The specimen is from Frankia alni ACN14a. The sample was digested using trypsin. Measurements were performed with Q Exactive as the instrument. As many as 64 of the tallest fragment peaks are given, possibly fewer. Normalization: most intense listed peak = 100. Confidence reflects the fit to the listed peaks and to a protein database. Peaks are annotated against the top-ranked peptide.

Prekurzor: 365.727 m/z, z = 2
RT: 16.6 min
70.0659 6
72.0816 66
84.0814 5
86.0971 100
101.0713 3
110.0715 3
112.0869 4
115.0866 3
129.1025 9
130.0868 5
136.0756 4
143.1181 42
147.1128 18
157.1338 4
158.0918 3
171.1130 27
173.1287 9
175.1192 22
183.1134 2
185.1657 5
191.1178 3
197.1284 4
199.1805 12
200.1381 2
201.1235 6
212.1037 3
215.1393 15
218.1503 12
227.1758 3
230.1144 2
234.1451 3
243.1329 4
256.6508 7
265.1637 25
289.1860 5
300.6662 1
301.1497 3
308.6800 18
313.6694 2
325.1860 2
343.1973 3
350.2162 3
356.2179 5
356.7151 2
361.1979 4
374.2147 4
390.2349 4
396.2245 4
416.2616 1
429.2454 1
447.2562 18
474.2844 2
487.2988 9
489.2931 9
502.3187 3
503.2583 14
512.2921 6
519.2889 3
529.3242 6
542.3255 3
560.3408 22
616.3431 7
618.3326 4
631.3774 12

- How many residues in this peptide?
  8 residues long.

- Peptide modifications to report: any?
  No, nothing to report.

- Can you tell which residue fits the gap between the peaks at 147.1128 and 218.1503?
  The gap comes to 71.0375. The residue that fits is alanine (A), residue mass 71.0371.

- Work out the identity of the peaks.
  y1 +K at 147.1128; y2 +A at 218.1503; y3 +A at 289.1860; y4 +T at 390.2349; y5 +G at 447.2562; y6 +L at 560.3408; y7 +A at 631.3774; b2 +VA at 171.1130; y1-18 at 129.1025; y1-17 at 130.0868; y2-18 at 200.1381; y2-17 at 201.1235; y5-18 at 429.2454; y6-18 at 542.3255; a2 at 143.1181; internal-GTA-18 at 212.1037; internal-GTA at 230.1144; internal-GTAA at 301.1497; internal-ALGT at 343.1973; imm V at 72.0816; imm K-17 at 84.0814; imm L/I at 86.0971

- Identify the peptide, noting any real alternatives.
  VALGTAAK - 0.99

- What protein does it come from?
  Chorismate synthase (aroC, Q0RF70), residues 145 to 152.

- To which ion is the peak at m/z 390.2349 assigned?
  You are looking at y4 at m/z 390.2349, which corresponds to the last 4 residues (TAAK), charge 1+.

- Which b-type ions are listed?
  b2.